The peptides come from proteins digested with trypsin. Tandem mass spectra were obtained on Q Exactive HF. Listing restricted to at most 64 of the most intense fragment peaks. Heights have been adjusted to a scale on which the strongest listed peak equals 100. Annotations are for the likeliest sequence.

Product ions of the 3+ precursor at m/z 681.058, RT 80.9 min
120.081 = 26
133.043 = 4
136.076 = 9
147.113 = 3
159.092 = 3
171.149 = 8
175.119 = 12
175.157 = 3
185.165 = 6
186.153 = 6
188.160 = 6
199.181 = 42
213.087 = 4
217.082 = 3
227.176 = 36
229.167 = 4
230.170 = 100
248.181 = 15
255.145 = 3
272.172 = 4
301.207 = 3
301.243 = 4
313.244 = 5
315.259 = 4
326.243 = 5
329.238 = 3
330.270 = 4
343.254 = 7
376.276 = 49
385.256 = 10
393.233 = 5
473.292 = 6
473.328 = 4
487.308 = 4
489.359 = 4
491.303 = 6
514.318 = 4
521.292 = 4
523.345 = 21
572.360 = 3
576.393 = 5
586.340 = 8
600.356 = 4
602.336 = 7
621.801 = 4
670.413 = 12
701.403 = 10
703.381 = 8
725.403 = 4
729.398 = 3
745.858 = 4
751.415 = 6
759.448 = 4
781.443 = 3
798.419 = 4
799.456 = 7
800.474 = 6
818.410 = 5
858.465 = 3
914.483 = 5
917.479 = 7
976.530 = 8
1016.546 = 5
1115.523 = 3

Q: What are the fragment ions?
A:
376.276 y1
523.345 y2
670.413 y3
799.456 y4
914.483 y5
751.415 y8^2
858.465 y10^2
227.176 b2
326.243 b3
781.443 y4-18
199.181 a2
572.360 int VDK(tmt)
602.336 int DK(tmt)E
701.403 int VDK(tmt)E
703.381 int DK(tmt)ET
120.081 immonium F
230.170 whole tag

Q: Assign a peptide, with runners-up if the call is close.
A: LLVVDK(tmt)ETDEFFK(tmt) 0.99

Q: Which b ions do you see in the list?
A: b2 and b3.

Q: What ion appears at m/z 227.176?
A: Identity of m/z 227.176: b2 - the first 2 residues (LL), charge 1+.

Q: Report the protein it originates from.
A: Na(+)/H(+) exchange regulatory cofactor NHE-RF1 (Nherf1, P70441), residues 223 to 235.

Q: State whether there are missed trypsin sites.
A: 1, after K6.